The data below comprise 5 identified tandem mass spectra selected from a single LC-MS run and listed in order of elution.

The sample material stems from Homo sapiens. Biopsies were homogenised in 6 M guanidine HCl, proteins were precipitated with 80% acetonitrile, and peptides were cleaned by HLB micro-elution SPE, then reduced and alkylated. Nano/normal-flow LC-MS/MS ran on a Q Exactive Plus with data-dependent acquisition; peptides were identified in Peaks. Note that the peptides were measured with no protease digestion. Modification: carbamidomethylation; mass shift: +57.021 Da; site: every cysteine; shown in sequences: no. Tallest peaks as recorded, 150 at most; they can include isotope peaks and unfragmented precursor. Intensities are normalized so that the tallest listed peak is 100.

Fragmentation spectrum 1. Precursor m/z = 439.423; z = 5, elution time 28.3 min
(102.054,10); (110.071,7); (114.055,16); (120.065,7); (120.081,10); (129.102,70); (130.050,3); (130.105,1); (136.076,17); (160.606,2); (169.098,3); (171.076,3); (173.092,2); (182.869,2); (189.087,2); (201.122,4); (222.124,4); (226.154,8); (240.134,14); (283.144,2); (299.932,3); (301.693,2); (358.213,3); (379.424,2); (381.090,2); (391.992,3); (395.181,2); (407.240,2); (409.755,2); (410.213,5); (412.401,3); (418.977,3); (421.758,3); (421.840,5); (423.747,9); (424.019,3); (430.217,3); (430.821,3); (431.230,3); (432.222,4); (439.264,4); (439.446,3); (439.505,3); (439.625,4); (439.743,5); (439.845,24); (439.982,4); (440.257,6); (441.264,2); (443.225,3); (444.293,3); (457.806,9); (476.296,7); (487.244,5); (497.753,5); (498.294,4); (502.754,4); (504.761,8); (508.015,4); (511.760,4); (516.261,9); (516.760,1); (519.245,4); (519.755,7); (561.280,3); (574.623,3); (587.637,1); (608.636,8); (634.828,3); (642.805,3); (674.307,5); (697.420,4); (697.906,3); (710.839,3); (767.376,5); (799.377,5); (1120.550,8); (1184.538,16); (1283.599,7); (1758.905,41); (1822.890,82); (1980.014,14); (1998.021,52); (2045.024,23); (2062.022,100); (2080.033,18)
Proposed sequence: [+42.0106]-AEKPKLHYFNARGRM[+15.9949]EST (prob. 90%)
Elemental formula: C95H149N29O29S
Fragment annotation: 102.054 = y1-18; 110.071 = imm(H); 114.055 = b1; 120.065 = y1; 120.081 = imm(F); 136.076 = imm(Y); 189.087 = y2-18; 226.154 = internal-KP; 423.747 = b7(2+); 441.264 = internal-ARGR; 476.296 = internal-PKLH; 487.244 = y9-64(2+); 519.245 = y9(2+); 561.280 = internal-LHYF; 674.307 = y11(2+); 767.376 = y13-64(2+); 799.377 = y13(2+); 1120.550 = y10-64; 1184.538 = y10; 1758.905 = y15-64; 1822.890 = y15; 2062.022 = y17-18; 2080.033 = y17

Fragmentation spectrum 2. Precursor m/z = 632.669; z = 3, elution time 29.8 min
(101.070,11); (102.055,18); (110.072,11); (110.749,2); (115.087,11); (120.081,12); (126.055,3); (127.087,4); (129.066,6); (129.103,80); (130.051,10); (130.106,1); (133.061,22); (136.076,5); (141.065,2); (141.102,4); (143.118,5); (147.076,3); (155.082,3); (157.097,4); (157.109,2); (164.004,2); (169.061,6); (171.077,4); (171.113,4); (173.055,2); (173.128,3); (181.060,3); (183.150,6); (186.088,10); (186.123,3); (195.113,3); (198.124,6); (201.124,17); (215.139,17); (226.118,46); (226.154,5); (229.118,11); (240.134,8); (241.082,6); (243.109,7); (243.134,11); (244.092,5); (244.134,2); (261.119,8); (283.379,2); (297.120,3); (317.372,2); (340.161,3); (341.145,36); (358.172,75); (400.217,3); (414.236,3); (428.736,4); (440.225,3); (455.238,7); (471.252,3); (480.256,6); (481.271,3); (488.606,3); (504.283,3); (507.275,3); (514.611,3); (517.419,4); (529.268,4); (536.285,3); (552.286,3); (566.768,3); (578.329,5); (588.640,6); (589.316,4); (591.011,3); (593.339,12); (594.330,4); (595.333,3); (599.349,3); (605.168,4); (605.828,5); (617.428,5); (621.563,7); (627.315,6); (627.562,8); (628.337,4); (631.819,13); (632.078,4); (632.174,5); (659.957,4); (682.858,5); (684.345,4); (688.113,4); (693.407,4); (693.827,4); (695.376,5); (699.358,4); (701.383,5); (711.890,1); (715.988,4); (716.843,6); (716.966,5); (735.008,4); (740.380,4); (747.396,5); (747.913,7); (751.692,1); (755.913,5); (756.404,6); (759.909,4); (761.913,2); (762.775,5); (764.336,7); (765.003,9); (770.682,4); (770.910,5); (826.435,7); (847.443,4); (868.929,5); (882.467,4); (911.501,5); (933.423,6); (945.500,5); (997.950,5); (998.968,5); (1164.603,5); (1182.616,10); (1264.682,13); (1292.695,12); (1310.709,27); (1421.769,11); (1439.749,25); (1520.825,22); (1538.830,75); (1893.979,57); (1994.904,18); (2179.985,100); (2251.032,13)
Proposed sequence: VEKGDVAFVKHQTVPQN (prob. 99%)
Elemental formula: C84H134N24O26
Fragment annotation: 101.070 = imm(Q); 102.055 = imm(E); 110.072 = imm(H); 120.081 = imm(F); 133.061 = y1; 201.124 = a2; 229.118 = b2; 243.109 = y2-18; 244.092 = y2-17; 261.119 = y2; 340.161 = y3-18; 341.145 = y3-17; 358.172 = y3; 400.217 = internal-KGDV; 414.236 = b4; 529.268 = b5; 605.828 = b11(2+); 628.337 = b6; 699.358 = b7; 882.467 = b16(2+); 945.500 = b9; 1421.769 = b13-18; 1439.749 = b13; 1520.825 = b14-18; 1538.830 = b14

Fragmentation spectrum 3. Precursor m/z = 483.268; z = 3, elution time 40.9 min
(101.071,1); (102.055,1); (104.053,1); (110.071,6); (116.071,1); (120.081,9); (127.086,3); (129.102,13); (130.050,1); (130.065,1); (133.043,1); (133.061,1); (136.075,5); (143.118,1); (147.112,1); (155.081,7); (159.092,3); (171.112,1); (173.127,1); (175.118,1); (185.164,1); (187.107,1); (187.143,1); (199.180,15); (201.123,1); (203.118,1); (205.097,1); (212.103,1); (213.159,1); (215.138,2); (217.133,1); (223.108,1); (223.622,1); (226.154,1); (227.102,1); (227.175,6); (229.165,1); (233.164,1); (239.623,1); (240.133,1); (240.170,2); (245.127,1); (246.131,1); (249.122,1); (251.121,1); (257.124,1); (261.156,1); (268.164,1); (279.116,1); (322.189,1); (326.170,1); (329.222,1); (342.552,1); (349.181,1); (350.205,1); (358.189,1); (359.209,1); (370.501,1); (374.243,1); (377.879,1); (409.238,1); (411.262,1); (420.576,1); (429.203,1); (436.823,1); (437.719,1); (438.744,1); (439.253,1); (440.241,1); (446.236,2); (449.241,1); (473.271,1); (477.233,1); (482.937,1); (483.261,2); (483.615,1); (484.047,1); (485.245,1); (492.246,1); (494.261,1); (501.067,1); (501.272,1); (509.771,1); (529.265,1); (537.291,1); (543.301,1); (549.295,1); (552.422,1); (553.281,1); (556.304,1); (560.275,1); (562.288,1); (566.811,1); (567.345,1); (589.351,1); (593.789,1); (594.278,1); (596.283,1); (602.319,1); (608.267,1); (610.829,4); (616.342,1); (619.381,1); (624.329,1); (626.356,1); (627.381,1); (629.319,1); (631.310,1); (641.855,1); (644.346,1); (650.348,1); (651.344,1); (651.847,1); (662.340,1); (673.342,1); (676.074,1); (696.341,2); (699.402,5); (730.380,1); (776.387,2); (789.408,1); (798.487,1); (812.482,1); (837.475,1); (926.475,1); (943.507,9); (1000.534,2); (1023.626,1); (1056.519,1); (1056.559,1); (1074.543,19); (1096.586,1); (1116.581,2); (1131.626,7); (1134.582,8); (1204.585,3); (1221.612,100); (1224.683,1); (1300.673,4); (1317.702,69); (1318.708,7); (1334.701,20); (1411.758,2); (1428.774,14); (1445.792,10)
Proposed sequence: LLFMGRVANPSRS (prob. 99%)
Elemental formula: C63H106N20O17S
Fragment annotation: 104.053 = imm(M); 120.081 = imm(F); 143.118 = internal-VA-28; 171.112 = internal-VA; 199.180 = a2; 212.103 = internal-NP; 223.622 = y4(2+); 227.175 = b2; 245.127 = y2-17; 246.131 = y2-17 iso1; 251.121 = internal-FM-28; 279.116 = internal-FM; 349.181 = y3; 374.243 = b3; 409.238 = b7(2+); 429.203 = y4-17; 446.236 = y4; 483.261 = precursor(3+); 529.265 = y10-17(2+); 560.275 = y5; 631.310 = y6; 730.380 = y7; 926.475 = y9-17; 943.507 = y9; 1056.519 = y10-18; 1074.543 = y10; 1204.585 = y11-17; 1221.612 = y11; 1334.701 = y12

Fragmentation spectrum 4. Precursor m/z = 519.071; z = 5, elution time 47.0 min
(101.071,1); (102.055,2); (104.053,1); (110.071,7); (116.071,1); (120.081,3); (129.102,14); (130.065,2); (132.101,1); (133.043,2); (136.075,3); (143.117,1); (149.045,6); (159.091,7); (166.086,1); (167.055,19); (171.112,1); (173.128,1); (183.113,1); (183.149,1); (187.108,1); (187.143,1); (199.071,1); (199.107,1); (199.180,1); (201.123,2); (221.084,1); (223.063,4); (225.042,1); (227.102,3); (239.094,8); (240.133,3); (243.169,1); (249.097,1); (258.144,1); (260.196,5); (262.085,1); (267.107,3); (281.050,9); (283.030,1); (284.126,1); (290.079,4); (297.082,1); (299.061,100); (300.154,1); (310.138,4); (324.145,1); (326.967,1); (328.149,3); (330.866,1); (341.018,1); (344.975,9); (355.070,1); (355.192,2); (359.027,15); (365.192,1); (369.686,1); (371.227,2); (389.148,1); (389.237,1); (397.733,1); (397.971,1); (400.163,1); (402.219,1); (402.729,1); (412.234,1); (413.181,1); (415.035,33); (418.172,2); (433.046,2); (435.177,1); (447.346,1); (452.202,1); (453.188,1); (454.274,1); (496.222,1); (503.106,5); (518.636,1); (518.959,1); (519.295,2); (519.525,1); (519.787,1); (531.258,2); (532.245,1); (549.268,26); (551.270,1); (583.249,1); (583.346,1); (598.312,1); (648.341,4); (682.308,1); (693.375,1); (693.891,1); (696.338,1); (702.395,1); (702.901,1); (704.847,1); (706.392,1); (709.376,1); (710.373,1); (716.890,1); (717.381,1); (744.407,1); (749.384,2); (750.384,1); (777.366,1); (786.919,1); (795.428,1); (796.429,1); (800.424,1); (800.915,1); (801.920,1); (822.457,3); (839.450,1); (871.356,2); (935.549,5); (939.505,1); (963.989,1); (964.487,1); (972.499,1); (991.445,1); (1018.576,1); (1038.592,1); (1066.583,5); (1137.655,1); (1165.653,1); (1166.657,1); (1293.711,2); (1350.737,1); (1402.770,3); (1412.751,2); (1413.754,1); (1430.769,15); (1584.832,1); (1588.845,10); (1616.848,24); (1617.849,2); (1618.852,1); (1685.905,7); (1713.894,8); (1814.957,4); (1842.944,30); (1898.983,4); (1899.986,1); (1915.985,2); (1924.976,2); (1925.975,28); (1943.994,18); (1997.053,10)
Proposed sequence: HEWKKLIMVQHWPETVCEKI (prob. 99%)
Elemental formula: C119H183N31O30S2
Fragment annotation: 101.071 = imm(Q); 102.055 = imm(E); 104.053 = imm(M); 110.071 = imm(H); 132.101 = y1; 133.043 = imm(C(cam)); 159.091 = imm(W); 243.169 = y2-17; 249.097 = b2-18; 260.196 = y2; 267.107 = b2; 310.138 = internal-PET-18; 328.149 = internal-PET; 355.192 = b5(2+); 365.192 = internal-VQH; 371.227 = y3-18; 389.148 = internal-VCE; 389.237 = y3; 400.163 = internal-CEK-18; 402.729 = b6-18(2+); 413.181 = internal-WPE; 418.172 = internal-CEK; 435.177 = b3-18; 452.202 = internal-QHW; 453.188 = b3; 531.258 = y4-18; 532.245 = y4-17; 549.268 = y4; 551.270 = internal-VQHW; 648.341 = y5; 709.376 = b5; 749.384 = y6; 750.384 = y6 iso1; 822.457 = b6; 935.549 = b7; 963.989 = b15-17(2+); 972.499 = b15(2+); 1038.592 = a8; 1066.583 = b8; 1137.655 = a9; 1165.653 = b9; 1293.711 = b10; 1402.770 = a11; 1412.751 = b11-18; 1413.754 = b11-18 iso1; 1430.769 = b11; 1588.845 = a12; 1616.848 = b12; 1617.849 = b12 iso1; 1618.852 = b12 iso2; 1685.905 = a13; 1713.894 = b13; 1814.957 = a14; 1842.944 = b14; 1915.985 = a15; 1925.975 = b15-18; 1943.994 = b15

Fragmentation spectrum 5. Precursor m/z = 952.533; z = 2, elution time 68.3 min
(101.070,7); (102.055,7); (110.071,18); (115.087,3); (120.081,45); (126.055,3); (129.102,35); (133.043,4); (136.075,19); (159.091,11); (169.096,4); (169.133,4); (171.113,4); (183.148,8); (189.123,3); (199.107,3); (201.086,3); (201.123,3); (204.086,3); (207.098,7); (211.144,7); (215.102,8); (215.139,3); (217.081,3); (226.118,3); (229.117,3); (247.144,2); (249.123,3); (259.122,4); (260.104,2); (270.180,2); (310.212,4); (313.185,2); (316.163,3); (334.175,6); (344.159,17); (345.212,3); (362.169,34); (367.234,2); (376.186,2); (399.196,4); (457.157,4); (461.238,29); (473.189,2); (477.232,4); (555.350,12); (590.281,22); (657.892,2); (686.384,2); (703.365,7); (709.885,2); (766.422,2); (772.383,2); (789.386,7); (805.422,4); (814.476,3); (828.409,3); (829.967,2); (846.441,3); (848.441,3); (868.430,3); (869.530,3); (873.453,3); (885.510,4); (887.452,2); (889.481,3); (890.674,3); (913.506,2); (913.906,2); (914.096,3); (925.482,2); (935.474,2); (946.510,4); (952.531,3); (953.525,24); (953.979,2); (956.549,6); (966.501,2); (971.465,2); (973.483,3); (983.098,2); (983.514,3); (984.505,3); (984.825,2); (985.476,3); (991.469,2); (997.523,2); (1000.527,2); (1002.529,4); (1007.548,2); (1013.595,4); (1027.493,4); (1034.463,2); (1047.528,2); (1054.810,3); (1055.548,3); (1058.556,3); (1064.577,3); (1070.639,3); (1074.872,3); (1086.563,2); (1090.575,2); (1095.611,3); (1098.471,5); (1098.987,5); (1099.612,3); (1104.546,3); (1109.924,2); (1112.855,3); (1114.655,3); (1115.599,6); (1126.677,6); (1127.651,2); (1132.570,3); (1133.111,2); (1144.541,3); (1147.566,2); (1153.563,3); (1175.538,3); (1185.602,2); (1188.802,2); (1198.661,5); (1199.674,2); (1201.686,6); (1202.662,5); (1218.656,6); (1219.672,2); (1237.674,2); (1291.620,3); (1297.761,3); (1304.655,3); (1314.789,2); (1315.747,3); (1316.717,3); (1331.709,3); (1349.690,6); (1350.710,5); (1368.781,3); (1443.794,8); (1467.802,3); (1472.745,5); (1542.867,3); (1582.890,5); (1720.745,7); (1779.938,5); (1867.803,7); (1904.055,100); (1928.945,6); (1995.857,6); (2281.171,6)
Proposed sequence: [+42.0106]-ATFVELSTKAKMPIVGLG (prob. 99%)
Elemental formula: C87H146N20O25S
Fragment annotation: 102.055 = imm(E); 120.081 = imm(F); 171.113 = y2-18; 189.123 = y2; 215.102 = b2; 270.180 = internal-IVG; 310.212 = internal-PIV; 334.175 = a3; 344.159 = b3-18; 345.212 = y4; 362.169 = b3; 367.234 = internal-PIVG; 376.186 = internal-FVE; 461.238 = b4; 477.232 = internal-TFVE; 555.350 = y6; 590.281 = b5; 657.892 = y13(2+); 686.384 = y7; 703.365 = b6; 772.383 = b7-18; 814.476 = y8; 829.967 = b15(2+); 885.510 = y9; 952.531 = precursor(2+); 1002.529 = b9-17; 1013.595 = y10; 1090.575 = b10; 1114.655 = y11; 1201.686 = y12; 1218.656 = b11; 1297.761 = y13-17; 1314.789 = y13; 1331.709 = b12-18; 1349.690 = b12; 1443.794 = y14; 1542.867 = y15; 1904.055 = precursor